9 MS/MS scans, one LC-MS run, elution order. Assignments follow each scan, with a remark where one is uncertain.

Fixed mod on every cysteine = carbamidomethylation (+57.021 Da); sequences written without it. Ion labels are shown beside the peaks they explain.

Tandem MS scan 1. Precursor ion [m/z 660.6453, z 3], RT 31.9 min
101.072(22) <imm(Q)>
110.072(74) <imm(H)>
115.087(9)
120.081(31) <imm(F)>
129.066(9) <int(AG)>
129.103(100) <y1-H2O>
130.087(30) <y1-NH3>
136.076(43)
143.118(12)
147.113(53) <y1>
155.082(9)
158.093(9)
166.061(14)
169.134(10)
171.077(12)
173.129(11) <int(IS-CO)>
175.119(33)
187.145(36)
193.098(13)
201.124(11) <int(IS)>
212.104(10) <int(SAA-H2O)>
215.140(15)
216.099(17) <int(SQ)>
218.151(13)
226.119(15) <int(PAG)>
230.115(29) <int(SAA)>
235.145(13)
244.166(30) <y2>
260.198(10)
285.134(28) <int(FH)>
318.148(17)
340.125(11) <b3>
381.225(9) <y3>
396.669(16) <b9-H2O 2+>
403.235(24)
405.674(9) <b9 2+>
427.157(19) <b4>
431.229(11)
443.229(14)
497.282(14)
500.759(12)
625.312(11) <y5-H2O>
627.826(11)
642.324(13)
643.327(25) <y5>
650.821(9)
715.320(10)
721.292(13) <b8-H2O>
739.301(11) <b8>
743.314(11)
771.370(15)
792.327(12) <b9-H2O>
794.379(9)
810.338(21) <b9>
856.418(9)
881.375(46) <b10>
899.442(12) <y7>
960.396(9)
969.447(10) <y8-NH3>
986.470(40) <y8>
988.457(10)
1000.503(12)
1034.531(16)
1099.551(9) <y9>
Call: N(deam)SHSPAGSAAISQQDFHPK
Confidence: confident, 99%
Modifications: deamidation on N1
Backbone bonds with an ion: 11 of 18

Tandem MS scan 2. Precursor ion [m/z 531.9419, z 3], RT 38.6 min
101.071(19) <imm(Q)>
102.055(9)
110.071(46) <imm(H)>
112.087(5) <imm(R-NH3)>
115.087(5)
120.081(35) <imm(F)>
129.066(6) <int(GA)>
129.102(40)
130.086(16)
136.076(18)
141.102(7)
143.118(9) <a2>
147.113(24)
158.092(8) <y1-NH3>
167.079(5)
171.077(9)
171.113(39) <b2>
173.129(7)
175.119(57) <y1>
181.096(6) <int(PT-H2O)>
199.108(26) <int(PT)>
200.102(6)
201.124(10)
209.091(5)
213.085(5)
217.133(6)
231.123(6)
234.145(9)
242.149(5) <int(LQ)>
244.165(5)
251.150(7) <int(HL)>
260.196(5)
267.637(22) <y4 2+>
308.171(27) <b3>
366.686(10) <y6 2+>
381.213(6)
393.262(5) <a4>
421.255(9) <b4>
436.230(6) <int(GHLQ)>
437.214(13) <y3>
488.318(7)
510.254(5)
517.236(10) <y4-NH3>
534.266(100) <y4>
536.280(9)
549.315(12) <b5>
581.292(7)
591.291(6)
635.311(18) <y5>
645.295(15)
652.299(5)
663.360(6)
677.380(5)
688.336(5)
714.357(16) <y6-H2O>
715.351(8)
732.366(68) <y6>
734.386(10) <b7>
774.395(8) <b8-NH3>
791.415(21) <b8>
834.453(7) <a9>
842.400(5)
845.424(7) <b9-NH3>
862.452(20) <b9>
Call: LGHLQQGGAPTPFDR
Confidence: confident, 99%
Modifications: none
Backbone bonds with an ion: 11 of 14

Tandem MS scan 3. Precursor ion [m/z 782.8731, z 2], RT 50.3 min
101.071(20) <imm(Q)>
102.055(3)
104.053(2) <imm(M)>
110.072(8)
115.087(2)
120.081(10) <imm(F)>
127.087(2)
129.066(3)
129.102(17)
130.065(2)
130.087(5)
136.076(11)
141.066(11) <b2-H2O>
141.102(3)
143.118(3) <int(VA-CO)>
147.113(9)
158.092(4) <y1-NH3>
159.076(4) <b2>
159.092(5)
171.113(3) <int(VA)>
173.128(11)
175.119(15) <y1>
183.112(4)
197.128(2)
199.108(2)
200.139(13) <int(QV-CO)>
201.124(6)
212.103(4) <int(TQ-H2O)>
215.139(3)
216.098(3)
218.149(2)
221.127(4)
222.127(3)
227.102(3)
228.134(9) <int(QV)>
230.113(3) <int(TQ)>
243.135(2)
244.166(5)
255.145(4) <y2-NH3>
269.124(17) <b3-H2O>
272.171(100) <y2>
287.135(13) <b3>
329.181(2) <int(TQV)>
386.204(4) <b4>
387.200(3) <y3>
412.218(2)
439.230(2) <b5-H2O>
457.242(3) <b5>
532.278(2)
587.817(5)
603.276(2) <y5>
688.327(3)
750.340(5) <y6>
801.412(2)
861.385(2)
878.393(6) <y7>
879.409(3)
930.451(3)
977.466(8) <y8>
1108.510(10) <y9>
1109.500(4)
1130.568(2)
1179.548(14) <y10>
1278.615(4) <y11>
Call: GTQVAMVQFTDDPR
Confidence: confident, 99%
Modifications: none
Backbone bonds with an ion: 11 of 13

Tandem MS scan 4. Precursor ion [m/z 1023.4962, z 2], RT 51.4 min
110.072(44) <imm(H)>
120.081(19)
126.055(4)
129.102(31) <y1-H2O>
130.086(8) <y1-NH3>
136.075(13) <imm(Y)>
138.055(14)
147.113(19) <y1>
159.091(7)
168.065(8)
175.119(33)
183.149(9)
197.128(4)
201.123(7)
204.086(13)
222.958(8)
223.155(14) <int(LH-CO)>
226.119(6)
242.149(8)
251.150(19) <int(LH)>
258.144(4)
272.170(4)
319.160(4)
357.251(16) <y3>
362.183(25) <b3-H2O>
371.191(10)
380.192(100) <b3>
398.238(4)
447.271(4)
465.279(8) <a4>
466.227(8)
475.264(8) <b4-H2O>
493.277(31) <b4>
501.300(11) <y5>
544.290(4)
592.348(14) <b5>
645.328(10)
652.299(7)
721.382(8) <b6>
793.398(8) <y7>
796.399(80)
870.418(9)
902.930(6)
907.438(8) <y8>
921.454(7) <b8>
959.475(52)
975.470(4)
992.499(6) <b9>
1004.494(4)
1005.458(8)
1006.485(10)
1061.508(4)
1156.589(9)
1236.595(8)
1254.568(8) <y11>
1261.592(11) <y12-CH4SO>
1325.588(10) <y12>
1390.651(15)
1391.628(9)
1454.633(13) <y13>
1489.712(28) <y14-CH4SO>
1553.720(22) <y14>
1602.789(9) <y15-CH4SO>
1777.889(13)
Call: ELHIVEAEAM(ox)NYEGSPIK
Confidence: confident, 99%
Modifications: oxidation on M10
Backbone bonds with an ion: 12 of 17

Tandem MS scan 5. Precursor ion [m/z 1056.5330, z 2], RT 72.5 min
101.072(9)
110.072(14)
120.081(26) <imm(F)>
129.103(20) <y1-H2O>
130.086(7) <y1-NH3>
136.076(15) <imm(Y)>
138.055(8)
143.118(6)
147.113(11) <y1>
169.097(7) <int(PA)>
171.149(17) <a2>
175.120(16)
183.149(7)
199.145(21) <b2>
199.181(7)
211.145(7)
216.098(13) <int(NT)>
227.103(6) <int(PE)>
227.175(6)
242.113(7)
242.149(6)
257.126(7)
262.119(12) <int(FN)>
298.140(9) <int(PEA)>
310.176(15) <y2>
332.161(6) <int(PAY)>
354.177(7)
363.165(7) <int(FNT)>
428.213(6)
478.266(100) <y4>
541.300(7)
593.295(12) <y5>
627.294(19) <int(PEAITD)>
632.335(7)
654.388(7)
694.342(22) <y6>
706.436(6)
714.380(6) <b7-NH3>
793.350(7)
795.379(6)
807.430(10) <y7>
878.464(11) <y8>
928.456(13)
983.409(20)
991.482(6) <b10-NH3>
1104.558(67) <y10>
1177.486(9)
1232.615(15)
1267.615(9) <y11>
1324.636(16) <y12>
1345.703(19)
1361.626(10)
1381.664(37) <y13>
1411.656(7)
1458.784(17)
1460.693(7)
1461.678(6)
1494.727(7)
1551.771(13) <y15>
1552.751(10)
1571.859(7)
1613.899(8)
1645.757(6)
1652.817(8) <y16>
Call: VVFNTGLGGYPEAITDPAYK
Confidence: confident, 99%
Modifications: none
Backbone bonds with an ion: 14 of 19

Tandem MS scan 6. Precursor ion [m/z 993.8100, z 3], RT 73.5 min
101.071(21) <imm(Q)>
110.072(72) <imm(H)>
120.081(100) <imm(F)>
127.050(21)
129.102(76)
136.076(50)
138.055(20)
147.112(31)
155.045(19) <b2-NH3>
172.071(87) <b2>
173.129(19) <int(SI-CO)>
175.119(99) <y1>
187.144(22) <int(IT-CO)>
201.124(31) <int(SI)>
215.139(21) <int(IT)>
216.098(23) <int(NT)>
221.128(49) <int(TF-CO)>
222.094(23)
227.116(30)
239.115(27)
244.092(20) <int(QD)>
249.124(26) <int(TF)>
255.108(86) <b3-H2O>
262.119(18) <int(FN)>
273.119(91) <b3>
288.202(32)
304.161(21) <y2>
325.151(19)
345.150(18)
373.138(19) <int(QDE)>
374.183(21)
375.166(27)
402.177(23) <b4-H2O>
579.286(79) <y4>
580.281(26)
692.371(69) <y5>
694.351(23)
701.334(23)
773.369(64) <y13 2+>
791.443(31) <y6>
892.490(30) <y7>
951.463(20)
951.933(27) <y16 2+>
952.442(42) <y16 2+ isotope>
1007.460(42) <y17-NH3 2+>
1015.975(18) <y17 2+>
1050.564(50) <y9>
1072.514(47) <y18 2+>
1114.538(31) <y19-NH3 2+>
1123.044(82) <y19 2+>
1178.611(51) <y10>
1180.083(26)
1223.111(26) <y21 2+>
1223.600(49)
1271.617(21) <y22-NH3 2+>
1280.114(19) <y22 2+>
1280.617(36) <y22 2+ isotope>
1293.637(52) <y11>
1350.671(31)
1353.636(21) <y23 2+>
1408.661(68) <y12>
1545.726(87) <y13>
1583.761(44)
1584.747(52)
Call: GNTFNSITLQDEIHDDQGTTVIFQER via the M+1 peak
Confidence: fairly confident, 90%
Modifications: none
Backbone bonds with an ion: 19 of 25

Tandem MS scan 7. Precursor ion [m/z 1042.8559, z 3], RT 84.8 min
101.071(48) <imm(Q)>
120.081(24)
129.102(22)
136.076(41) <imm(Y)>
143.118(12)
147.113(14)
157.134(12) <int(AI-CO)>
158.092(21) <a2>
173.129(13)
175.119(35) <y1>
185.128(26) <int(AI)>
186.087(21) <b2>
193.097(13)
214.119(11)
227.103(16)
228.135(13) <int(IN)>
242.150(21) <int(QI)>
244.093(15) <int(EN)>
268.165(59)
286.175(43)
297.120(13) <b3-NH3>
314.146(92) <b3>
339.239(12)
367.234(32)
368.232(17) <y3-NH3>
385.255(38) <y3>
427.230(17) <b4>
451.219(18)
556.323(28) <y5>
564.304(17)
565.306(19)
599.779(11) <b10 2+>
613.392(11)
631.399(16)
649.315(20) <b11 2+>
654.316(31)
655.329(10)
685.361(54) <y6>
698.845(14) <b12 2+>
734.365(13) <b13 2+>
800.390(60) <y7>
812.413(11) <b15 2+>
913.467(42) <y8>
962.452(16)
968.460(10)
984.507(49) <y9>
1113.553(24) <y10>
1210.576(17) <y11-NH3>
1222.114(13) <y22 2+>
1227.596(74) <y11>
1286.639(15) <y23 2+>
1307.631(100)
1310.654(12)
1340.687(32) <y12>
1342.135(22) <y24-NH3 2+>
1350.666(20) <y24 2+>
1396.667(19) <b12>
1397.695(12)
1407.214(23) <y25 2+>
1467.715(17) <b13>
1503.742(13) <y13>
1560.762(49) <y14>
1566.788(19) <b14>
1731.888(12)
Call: NAQIQEENDRVVAVGYINEAIDEGNPLR
Confidence: confident, 99%
Modifications: none
Backbone bonds with an ion: 21 of 27

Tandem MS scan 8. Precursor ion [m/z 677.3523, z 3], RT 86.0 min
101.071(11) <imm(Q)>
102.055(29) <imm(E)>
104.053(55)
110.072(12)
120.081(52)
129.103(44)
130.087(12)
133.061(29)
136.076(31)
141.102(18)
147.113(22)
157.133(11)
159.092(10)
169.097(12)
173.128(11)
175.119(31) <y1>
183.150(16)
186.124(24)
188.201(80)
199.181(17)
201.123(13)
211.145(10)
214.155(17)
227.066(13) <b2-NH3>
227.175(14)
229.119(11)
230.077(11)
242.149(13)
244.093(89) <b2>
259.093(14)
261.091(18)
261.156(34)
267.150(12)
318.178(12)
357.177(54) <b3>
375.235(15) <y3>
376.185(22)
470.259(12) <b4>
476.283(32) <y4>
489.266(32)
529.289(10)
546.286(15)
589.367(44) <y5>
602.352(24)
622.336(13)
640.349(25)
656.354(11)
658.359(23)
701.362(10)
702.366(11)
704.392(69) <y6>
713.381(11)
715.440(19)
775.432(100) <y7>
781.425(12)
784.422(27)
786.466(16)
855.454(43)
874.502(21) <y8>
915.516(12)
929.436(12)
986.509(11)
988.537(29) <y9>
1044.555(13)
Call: N(deam)QLLQEDSLNVADLTSLR
Confidence: leaning, 75%
Alternative assignments: NQ(deam)LLQEDSLNVADLTSLR, doubtful, 20%
Too few site-determining ions to place the modification firmly.

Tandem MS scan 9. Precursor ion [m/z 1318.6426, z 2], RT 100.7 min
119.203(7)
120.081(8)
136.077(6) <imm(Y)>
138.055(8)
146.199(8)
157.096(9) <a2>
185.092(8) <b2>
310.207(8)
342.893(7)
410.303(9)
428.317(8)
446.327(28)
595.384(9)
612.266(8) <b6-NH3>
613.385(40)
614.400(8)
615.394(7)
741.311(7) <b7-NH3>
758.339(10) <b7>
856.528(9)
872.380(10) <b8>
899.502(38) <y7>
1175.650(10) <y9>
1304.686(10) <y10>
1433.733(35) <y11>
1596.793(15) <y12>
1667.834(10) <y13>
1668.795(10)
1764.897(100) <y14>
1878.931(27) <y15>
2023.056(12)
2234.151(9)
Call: SPTNTQENPAYEEYIRPLLQSW
Confidence: fairly confident, 90%
Modifications: none
Backbone bonds with an ion: 9 of 21

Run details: The sample was taken from Homo sapiens. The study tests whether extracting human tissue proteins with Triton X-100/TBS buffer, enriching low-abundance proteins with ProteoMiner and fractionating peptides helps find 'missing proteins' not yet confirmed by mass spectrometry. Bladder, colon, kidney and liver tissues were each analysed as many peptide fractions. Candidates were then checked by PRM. The sample: material: liver tissue; method: LC-MS/MS, Q Exactive HF. Precursors were fragmented using HCD.